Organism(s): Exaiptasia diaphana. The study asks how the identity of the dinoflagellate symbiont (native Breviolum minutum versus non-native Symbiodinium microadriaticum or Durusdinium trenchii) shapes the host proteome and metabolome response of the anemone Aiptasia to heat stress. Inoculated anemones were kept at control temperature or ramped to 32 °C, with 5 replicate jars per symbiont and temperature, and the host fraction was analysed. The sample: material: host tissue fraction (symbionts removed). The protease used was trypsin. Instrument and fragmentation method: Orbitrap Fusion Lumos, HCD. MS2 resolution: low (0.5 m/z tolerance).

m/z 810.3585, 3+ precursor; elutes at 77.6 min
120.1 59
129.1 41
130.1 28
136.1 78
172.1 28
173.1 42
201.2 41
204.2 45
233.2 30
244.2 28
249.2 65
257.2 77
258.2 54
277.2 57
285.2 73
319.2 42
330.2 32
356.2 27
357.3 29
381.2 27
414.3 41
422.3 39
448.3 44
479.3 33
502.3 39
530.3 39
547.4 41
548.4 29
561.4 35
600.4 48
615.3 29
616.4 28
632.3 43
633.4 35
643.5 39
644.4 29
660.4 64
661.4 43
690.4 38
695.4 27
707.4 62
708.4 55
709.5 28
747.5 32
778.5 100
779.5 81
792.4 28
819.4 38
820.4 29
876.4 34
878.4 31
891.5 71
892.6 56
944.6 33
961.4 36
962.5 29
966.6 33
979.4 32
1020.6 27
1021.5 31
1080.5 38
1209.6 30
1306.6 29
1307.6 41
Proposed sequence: (+57.02)-NLEADYDTLQENFEELEDGK (strong)
Theoretical neutral mass: 2428.0554 Da; Precursor mass error: -0.7 ppm; Share of listed intensity explained: 33%; Order not fixed by the main ion series: A4-D5, Y6-D7, L9-Q10, G19-K20
Matched peaks: imm(Y) (136.1), a2 (257.2), b2 (285.2), imm(F) (120.1), b5 (600.4), y2 (204.2), y4 (448.3), y3 (319.2), b3 (414.3), y1-H2O (129.1), y7 (819.4), y6 (690.4), y9 (1080.5), b8-H2O (961.4), y5 (561.4), y8 (966.6), b8 (979.4), b7 (878.4), y10 (1209.6), b1 (172.1)